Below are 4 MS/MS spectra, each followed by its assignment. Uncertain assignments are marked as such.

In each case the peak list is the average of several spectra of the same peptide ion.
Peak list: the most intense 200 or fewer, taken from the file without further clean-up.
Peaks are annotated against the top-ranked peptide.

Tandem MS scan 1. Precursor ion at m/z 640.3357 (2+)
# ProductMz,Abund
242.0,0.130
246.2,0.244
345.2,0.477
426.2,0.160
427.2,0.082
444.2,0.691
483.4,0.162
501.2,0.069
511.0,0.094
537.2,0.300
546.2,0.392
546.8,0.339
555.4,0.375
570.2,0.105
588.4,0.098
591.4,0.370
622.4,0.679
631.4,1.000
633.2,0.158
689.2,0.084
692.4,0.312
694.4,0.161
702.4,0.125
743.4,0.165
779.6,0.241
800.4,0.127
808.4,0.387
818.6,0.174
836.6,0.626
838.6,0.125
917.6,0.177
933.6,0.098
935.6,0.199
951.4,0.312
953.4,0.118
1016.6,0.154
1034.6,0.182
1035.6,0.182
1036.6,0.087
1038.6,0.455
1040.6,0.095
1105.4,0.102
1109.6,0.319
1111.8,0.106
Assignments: 246.2 y2+, 345.2 y3+, 591.4 y5+, 692.4 y6+, 779.6 y7+, 836.6 y8+, 951.4 y9+, 1038.6 y10+, 1109.6 y11+, 555.4 y11++, 242.0 b3+, 501.2 b6+, 588.4 b7+, 689.2 b8+, 935.6 b10+, 1034.6 b11+, 1105.4 b12+, 933.6 y9-H2O+, 426.2 b5-H2O+, 483.4 b6-H2O+, 570.2 b7-H2O+, 917.6 b10-H2O+, 1016.6 b11-H2O+, 444.2 b5+ or y4+, 818.6 b9-H2O+ or y8-H2O+, 631.4 p-H2O++
Leading candidate: AVASDGSTFVVAR
Estimated probability: 99%

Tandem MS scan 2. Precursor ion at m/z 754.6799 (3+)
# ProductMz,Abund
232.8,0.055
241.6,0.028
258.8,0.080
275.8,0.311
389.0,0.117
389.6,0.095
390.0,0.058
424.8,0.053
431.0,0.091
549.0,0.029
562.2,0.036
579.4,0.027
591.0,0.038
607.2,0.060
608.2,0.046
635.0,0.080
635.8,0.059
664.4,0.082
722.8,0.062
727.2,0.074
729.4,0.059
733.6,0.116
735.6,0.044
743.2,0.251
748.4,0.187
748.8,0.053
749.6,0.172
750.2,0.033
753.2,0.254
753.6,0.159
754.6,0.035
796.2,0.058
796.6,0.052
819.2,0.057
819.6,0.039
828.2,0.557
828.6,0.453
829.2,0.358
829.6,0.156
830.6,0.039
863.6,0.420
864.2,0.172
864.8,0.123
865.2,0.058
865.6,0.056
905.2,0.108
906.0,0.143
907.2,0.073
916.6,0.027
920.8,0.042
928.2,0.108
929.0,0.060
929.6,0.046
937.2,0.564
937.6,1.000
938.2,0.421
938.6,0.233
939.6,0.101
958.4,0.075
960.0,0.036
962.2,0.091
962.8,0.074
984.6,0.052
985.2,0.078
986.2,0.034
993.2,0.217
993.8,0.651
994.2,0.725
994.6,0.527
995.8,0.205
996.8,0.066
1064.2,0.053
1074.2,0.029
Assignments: 722.8 y11++, 828.2 y13++, 863.6 y14++, 937.6 y15++, 994.2 y16++, 607.2 b5+, 993.2 b16++, 389.0 y6++ or b3+
Leading candidate: FQIFAPNQQQM(+15.99)HVM(+15.99)DHMK
Estimated probability: 30%
Alternatives: FQIFAPNQQQMHVM(+15.99)DHM(+15.99)K - 30%; FQIFAPNQQQM(+15.99)HVMDHM(+15.99)K - 30%
Localization is not certain.

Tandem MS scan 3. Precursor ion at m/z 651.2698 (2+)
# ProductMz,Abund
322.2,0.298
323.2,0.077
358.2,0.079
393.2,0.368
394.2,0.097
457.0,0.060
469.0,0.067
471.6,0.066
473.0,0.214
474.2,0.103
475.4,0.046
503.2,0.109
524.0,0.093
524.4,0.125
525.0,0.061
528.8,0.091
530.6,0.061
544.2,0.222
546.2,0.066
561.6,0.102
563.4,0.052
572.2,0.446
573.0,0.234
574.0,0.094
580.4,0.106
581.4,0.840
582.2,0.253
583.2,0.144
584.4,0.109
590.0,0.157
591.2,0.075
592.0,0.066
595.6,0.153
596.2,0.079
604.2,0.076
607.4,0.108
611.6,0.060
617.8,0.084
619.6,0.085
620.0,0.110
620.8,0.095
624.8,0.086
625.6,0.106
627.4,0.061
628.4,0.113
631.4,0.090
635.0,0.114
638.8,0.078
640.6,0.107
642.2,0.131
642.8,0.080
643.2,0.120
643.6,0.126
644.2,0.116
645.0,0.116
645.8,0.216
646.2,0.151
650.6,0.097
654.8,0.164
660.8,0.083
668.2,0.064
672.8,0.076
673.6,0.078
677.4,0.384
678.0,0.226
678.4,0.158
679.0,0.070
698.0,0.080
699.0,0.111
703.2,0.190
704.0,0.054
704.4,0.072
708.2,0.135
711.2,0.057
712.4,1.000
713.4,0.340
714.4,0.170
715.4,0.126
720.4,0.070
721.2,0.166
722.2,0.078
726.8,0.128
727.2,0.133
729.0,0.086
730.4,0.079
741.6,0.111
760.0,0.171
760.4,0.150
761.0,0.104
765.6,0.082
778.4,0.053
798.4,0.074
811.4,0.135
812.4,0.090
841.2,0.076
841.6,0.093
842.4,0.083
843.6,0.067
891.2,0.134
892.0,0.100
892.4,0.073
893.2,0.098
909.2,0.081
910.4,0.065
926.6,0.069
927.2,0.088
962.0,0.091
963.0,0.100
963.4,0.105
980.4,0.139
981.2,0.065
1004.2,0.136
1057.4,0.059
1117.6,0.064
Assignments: 322.2 y2+, 393.2 y3+, 524.4 y4+, 581.4 y5+, 712.4 y6+, 811.4 y7+, 1057.4 y9+, 721.2 b6+, 778.4 b7+, 909.2 b8+, 980.4 b9+, 358.2 b3-H2O+, 572.2 b5-H2O+, 703.2 b6-H2O+, 642.2 p-H2O++, 394.2 y3+ 13C, 713.4 y6+ 13C, 722.2 b6+ 13C, 812.4 y7+ 13C
Leading candidate: EDMDVMGMAFR
Estimated probability: 99%

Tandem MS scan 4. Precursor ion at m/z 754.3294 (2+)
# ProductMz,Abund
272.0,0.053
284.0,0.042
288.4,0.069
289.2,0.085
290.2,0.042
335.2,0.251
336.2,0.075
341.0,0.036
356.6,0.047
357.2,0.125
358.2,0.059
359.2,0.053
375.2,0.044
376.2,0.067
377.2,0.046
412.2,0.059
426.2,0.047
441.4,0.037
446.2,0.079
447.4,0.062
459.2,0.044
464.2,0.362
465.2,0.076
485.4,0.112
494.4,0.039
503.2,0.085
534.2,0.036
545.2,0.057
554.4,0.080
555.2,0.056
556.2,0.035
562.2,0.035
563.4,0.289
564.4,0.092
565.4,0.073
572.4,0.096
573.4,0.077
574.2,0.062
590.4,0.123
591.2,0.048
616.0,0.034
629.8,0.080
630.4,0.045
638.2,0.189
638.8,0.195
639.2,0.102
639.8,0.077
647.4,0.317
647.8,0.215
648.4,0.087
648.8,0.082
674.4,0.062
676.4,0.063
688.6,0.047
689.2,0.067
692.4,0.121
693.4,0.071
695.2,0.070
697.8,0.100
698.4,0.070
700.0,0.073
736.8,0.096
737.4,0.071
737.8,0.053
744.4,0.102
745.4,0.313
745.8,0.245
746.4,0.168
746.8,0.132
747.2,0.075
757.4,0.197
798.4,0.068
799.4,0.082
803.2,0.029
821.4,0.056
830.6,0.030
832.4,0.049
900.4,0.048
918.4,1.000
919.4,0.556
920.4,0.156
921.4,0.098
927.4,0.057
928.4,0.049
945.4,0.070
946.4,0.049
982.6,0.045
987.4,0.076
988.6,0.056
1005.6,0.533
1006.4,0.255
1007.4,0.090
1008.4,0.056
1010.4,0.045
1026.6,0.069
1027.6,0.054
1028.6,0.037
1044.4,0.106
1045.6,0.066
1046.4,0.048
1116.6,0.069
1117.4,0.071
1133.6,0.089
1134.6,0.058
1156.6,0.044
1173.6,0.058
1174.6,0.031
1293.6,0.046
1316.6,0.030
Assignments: 335.2 y2+, 464.2 y3+, 563.4 y4+, 692.4 y5+, 821.4 y6+, 918.4 y7+, 1005.6 y8+, 1133.6 y9+, 1293.6 y10+, 647.4 y10++, 697.8 y11++, 375.2 b3+, 503.2 b4+, 590.4 b5+, 945.4 b8+, 1044.4 b9+, 1173.6 b10+, 446.2 y3-H2O+, 674.4 y5-H2O+, 900.4 y7-H2O+, 987.4 y8-H2O+, 1116.6 y9-NH3+, 357.2 b3-H2O+, 485.4 b4-H2O+, 572.4 b5-H2O+, 798.4 b7-H2O+, 799.4 b7-NH3+, 927.4 b8-H2O+, 1026.6 b9-H2O+, 1156.6 b10-NH3+, 1316.6 b11-NH3+, 745.4 p-H2O++, 465.2 y3+ 13C, 564.4 y4+ 13C, 693.4 y5+ 13C, 919.4 y7+ 13C, 946.4 b8+ 13C, 1006.4 y8+ 13C, 1045.6 b9+ 13C, 1134.6 y9+ 13C, 1174.6 b10+ 13C
Leading candidate: ITC(+57.02)QSPEEVEC(+57.02)R
Estimated probability: 99%

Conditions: Organism: Danio rerio. The spectra were recorded with CID fragmentation. Fragment tolerance: 0.5 m/z.